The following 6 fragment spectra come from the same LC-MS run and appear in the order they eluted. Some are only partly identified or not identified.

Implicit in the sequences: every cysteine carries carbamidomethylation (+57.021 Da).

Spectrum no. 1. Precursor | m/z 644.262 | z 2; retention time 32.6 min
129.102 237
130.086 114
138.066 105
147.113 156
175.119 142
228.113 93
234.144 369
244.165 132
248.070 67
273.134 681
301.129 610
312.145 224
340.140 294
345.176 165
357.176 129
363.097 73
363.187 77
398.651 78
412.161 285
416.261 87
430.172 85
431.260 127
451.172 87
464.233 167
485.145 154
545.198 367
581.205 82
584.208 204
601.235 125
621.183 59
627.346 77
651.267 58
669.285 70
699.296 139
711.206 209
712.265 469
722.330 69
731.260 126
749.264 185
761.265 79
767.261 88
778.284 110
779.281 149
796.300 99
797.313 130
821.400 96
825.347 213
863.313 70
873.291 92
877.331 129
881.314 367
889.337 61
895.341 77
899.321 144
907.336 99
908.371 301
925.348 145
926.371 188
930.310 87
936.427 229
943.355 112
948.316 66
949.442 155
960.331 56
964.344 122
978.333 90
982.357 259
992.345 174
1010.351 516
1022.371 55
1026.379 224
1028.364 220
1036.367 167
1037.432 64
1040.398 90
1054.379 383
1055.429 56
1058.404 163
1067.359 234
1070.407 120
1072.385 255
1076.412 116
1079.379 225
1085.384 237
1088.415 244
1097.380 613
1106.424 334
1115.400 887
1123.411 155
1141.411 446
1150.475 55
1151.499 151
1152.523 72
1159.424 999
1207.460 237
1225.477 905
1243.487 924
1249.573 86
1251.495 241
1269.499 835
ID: unassigned

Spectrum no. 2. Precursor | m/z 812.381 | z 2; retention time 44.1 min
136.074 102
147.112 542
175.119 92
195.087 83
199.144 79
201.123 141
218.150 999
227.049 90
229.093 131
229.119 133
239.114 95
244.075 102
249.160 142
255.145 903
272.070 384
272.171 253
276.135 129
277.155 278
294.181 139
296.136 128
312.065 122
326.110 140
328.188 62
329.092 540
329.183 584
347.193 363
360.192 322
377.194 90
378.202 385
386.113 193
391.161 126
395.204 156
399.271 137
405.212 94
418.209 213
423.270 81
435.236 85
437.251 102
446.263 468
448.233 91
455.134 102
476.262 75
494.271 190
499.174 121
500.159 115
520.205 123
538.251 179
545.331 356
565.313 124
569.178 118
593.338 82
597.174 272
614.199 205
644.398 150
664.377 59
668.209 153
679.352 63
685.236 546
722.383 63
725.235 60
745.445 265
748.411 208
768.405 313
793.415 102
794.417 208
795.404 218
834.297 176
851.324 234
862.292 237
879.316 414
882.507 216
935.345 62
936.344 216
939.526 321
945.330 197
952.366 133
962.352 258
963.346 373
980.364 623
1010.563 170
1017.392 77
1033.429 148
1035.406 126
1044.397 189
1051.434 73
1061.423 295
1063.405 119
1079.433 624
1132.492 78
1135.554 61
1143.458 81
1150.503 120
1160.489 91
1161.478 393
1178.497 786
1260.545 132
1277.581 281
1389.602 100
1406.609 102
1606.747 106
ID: CQ[-17.0265]GGNNAGHTVVVEAK
Probability: 75%
Annotated peaks: y2 (218.15), b12 (1178.50), b11 (1079.43), b10 (980.36), y3-H2O (329.18), b7 (685.24), y1 (147.11), b3 (329.09), y4 (446.26), b9 (879.32), b12-NH3 (1161.48), b2 (272.07), b10-NH3 (963.35), y3 (347.19), y5 (545.33), y9 (939.53), b11-H2O (1061.42), b13 (1277.58), b6-NH3 (597.17), y7 (745.45), b10-H2O (962.35), b9-NH3 (862.29), a9 (851.32), y8 (882.51), b6 (614.20), b4 (386.11), y10 (1010.56), internal GHTV (395.20), b7-NH3 (668.21), y6 (644.40), y2-NH3 (201.12), internal VE (229.12), a10 (952.37), b13-NH3 (1260.55), internal NN (229.09), internal GHT (296.14), b3-NH3 (312.07), a12 (1150.50), b5 (500.16), b14 (1406.61), internal HTVV (437.25), a2 (244.08), internal HT (239.11), b12-H2O (1160.49), internal GH (195.09), internal VV (199.14), a11 (1051.43), internal VVE (328.19), b8-NH3 (725.24)

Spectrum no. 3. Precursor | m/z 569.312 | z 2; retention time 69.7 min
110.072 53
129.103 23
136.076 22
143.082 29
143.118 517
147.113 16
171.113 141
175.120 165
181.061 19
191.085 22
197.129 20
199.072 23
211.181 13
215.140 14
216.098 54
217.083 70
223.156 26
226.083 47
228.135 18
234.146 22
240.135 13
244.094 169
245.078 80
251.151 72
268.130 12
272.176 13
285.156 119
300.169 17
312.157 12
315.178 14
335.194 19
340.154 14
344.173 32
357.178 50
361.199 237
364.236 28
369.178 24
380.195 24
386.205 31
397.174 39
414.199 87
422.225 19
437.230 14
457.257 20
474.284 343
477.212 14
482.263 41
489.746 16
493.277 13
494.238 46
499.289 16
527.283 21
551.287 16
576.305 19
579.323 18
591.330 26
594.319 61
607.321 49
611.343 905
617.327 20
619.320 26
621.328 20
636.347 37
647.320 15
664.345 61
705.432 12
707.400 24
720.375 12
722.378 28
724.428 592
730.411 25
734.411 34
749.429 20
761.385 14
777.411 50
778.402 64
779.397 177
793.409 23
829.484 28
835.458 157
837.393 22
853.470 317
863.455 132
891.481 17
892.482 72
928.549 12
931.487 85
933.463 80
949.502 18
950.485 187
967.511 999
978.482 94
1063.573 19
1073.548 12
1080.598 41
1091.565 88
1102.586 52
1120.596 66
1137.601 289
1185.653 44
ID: GINELHLWR
Probability: 75%
Annotated peaks: y7 (967.51), y4 (611.34), y5 (724.43), a2 (143.12), y3 (474.28), y6 (853.47), y2 (361.20), y7-NH3 (950.49), internal NE (244.09), y1 (175.12), y6-H2O (835.46), b2 (171.11), b3 (285.16), b4 (414.20), internal LH (251.15), y4-NH3 (594.32), b6 (664.35), internal NE-CO (216.10), immonium H (110.07), internal INE (357.18), internal NE-H2O (226.08), internal NELH (494.24), y8 (1080.60), b8^2 (482.26), b4-NH3 (397.17), a6 (636.35), y2-NH3 (344.17), a4 (386.21), internal LHL (364.24), internal LH-CO (223.16), y5-NH3 (707.40), internal ELH (380.20), b5 (527.28), y3-NH3 (457.26), y8-NH3 (1063.57), y7-H2O (949.50), internal IN (228.14), internal LW (300.17), a5 (499.29), b6-NH3 (647.32), internal HLW (437.23), internal LW-CO (272.18), internal ELHL (493.28), b3-NH3 (268.13)

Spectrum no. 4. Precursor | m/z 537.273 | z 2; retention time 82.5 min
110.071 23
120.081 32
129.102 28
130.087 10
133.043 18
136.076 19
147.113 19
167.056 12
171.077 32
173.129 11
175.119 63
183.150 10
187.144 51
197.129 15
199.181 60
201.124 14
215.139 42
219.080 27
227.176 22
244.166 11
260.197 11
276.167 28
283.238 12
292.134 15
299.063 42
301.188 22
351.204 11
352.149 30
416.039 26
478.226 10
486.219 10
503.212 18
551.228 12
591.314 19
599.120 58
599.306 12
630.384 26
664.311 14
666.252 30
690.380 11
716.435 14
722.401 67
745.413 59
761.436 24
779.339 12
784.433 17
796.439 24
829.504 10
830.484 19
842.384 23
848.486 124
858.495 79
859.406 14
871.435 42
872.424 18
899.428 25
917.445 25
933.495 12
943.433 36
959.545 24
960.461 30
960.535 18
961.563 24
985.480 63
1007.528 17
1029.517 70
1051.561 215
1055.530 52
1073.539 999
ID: ITDITFWR and a sodium ion in place of a proton (+21.982 Da), position not fixed by the fragments
Probability: 40%
Annotated peaks: parent (1073.54), y5 (722.40), y1 (175.12), a2 (187.14), b2 (215.14), a7 (871.44), y7-NH3 (943.43), immonium F (120.08), y7 (960.46), b3 (352.15), b7 (899.43), y6-NH3 (842.38), b2-H2O (197.13), y6 (859.41)

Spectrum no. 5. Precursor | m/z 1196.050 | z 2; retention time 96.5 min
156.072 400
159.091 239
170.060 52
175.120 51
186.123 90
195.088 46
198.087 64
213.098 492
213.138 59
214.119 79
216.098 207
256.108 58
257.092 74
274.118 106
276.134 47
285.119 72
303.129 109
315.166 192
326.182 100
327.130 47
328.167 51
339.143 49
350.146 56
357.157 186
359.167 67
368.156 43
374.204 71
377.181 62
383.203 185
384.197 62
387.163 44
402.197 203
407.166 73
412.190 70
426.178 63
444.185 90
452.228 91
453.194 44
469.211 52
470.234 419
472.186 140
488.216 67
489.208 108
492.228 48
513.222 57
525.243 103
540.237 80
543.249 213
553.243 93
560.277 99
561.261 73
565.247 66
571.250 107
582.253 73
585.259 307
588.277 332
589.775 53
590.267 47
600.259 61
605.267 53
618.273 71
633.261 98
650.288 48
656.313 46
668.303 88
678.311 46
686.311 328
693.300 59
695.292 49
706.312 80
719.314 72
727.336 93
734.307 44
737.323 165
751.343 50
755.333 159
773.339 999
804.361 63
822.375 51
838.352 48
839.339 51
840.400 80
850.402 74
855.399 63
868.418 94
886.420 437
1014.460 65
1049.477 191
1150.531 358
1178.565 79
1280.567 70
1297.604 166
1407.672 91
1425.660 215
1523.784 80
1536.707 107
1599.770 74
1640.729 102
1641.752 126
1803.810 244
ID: WSTNVYSQGAFTYISTDSGLGH
Probability: 99%
Modifications: none; Elemental formula: C107H151N27O36; Theoretical neutral mass: 2390.0815 Da; Backbone bonds with an ion: 16 of 21
Annotated peaks: y8 (773.34), y2 (213.10), y9 (886.42), y5 (470.23), y11 (1150.53), b5 (588.28), y7 (686.31), y6 (585.26), y17 (1803.81), immonium W (159.09), y14 (1425.66), internal TN (216.10), internal STNV (402.20), internal TNV (315.17), y10 (1049.48), b3-H2O (357.16), y4 (383.20), y12 (1297.60), y8-H2O (755.33), b4-NH3 (472.19), internal STN (303.13), b4 (489.21), y15-NH3 (1536.71), b5-NH3 (571.25), b2 (274.12), y16 (1640.73), y3 (326.18), a5 (560.28), y9-H2O (868.42), y5-H2O (452.23), internal NV-CO (186.12), y7-H2O (668.30), internal NV (214.12), internal STN-H2O (285.12), internal TN-H2O (198.09), internal NVY (377.18), b2-H2O (256.11), b6 (751.34), internal GAF (276.13), y2-H2O (195.09), b6-NH3 (734.31)

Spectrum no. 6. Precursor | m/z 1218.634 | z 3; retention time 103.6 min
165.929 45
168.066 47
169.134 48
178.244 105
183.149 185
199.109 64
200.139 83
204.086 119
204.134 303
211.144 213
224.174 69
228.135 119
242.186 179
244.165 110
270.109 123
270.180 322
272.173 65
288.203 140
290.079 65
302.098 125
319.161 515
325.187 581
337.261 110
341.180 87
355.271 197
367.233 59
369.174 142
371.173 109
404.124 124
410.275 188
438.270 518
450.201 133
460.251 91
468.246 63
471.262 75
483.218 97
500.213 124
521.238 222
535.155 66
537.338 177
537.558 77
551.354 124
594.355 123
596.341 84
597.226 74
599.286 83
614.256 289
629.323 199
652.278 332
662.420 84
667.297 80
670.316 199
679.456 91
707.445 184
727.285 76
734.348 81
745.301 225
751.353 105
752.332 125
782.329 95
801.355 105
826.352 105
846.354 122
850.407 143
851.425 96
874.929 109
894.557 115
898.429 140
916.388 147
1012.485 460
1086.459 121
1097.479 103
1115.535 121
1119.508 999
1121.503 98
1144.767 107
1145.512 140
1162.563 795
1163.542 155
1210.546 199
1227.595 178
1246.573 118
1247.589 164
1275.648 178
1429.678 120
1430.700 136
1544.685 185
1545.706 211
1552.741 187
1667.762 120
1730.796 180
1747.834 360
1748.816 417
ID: LKLPINIVGLTPLCENMPSGSATKPGDVVMAMN[+0.9840]GK
Probability: 90%
Modifications: deamidation on N33; Elemental formula: C158H269N41O49S4; Theoretical neutral mass: 3652.8701 Da; Backbone bonds with an ion: 15 of 34
Annotated peaks: y11 (1119.51), internal PIN (325.19), internal LPIN (438.27), y3 (319.16), y18 (1747.83), y6 (652.28), internal IVG (270.18), y2 (204.13), internal PLCEN (614.26), internal PLCENM (745.30), y5 (521.24), b3 (355.27), y18-NH3 (1730.80), b2 (242.19), internal PINIV (537.34), y12 (1247.59), y8 (850.41), internal PGDV (369.17), y4 (450.20), internal CEN (404.12), internal PLCE (500.21), internal PGD (270.11), y24^2 (1246.57), b3-H2O (337.26), internal PLC (371.17), b11-H2O (1144.77), y7 (751.35), y9^2 (483.22), b6 (679.46), b6-NH3 (662.42), internal PGDVVM (599.29), b2-H2O (224.17), internal PGDVV (468.25), b3-H2O^2 (169.13)

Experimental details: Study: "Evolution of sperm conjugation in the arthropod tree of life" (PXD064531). The digesting enzyme was trypsin. Measurements were performed with Orbitrap Fusion Lumos as the instrument.